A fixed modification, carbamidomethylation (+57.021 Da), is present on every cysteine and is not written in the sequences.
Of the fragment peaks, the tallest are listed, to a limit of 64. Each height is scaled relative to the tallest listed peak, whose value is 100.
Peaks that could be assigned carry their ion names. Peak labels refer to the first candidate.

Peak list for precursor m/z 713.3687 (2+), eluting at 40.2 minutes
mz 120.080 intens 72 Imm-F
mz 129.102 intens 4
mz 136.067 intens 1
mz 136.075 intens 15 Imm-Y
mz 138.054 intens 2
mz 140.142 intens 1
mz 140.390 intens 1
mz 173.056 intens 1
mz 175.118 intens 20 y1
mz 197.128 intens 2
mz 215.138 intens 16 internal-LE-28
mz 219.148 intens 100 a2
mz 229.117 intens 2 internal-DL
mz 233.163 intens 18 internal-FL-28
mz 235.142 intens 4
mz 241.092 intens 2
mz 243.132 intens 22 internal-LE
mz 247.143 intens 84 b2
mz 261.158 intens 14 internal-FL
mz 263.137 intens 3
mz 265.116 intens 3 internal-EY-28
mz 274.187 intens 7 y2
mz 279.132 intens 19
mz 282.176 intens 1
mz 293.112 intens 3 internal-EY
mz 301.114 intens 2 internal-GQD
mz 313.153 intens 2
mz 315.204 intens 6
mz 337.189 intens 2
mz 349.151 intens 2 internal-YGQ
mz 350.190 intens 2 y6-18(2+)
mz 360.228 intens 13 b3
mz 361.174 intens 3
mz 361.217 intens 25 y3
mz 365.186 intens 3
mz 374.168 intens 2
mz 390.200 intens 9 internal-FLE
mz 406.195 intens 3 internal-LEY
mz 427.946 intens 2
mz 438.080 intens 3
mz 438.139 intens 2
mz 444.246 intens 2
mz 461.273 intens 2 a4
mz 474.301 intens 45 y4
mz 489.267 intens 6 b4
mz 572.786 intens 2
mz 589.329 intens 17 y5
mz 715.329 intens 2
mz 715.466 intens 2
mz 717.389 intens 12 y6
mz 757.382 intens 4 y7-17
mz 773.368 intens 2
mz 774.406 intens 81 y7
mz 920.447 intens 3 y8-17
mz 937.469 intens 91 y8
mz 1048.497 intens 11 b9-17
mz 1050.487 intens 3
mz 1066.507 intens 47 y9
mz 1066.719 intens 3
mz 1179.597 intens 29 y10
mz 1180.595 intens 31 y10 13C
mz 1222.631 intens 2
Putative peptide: VFLEYGQDLSVR
Match confidence: 0.99
Modifications: none | Formula: C65H100N16O20 | Precursor error: -5.0 ppm | Explained intensity: 91% | Bonds covered: 10 of 11 | Protein's organism: Homo sapiens | Observed mass: 1424.723 Da

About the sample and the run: The sample was obtained from Homo sapiens. The fragments were produced by HCD.